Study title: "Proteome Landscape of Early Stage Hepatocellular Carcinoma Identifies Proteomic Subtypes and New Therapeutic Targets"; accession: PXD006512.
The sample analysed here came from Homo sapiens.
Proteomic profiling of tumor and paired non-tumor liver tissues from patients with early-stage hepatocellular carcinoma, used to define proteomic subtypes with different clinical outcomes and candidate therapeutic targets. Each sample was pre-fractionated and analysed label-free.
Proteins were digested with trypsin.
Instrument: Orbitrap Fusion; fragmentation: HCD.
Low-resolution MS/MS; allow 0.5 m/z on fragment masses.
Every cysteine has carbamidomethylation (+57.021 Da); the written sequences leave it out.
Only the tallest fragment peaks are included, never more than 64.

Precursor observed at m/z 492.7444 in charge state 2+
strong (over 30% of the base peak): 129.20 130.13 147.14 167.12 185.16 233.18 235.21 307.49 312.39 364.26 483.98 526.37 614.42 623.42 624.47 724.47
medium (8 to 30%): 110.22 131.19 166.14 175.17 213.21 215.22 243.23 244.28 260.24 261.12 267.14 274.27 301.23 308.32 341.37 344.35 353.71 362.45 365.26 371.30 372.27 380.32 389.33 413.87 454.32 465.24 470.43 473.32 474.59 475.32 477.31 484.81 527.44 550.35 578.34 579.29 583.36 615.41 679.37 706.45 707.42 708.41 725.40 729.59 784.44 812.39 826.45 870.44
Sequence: EMTPHEIK
Conf.: 0.99
Other contenders: none
Mods: none; Monoisotopic mass: 983.4746 Da; Precursor mass error: -0.4 ppm; Bond coverage: 6 of 7; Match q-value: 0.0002; Protein match: Phosphorylase b kinase regulatory subunit alpha, liver isoform (PHKA2, P46019); Observed mass: 983.474 Da; Stretches of unproven order: E1-M2
Peak assignments: 623.42 -> y5, 129.20 -> y1-H2O, 483.98 -> parent-H2O++, 233.18 -> a2, 312.39 -> y5++, 526.37 -> y4, 147.14 -> y1, 624.47 -> y5 M+1, 724.47 -> y6, 110.22 -> imm. H, 261.12 -> b2, 578.34 -> b5-H2O, 707.42 -> y6-NH3 or b6-H2O, 260.24 -> y2, 371.30 -> y3-H2O, 527.44 -> y4 M+1, 389.33 -> y3, 243.23 -> y2-NH3 or b2-H2O, 579.29 -> b5-H2O M+1, 706.45 -> y6-H2O